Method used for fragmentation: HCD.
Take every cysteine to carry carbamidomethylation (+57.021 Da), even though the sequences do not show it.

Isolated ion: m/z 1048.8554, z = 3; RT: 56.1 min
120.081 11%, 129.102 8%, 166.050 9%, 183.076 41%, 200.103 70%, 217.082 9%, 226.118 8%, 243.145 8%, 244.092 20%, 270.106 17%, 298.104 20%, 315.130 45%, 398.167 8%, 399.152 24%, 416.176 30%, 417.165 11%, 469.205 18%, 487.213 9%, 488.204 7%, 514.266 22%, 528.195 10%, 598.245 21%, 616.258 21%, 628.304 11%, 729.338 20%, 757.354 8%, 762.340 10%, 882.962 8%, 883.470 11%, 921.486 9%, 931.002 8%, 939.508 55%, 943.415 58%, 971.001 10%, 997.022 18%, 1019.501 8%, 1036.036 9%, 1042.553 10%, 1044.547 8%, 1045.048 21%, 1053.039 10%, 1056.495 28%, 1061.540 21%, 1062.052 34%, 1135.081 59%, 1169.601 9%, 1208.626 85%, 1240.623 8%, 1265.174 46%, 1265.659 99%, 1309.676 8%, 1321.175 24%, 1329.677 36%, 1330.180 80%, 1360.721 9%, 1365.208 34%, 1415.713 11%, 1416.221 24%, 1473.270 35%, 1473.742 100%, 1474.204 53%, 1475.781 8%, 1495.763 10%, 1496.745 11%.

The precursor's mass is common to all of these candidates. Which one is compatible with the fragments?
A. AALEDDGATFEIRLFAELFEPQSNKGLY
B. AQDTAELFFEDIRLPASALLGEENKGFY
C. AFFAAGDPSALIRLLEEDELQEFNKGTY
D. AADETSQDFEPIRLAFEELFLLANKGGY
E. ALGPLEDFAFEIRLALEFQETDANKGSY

B - AQDTAELFFEDIRLPASALLGEENKGFY. Matched fragment ions of the b and y series: 2 for A, 25 for B, 1 for C, 1 for D and 1 for E.

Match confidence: 99%
Fragment matches: immonium F (120.081), b2-NH3 (183.076), b2 (200.103), internal DT (217.082), internal NK (243.145), internal QD (244.092), b3-NH3 (298.104), b3 (315.130), b4-H2O (398.167), b4-NH3 (399.152), b4 (416.176), internal DTAE (417.165), b5-H2O (469.205), b5 (487.213), y4 (514.266), b6-H2O (598.245), b6 (616.258), y5 (628.304), b7 (729.338), y6 (757.354), y16 2+ (882.962), y16 2+ M+1 (883.470), y17-NH3 2+ (931.002), y17 2+ (939.508), y8 (943.415), y18 2+ (997.022), b19-H2O 2+ (1036.036), b19 2+ (1045.048), y19-NH3 2+ (1053.039), y9 (1056.495), y19 2+ (1061.540), y20 2+ (1135.081), y10 (1169.601), y21 2+ (1208.626), y11 (1240.623), y22 2+ (1265.174), y23-NH3 2+ (1321.175), y23 2+ (1329.677), y23 2+ M+1 (1330.180), y24 2+ (1365.208), y25 2+ (1415.713), y25 2+ M+1 (1416.221), b27-NH3 2+ (1473.742), y14 (1495.763)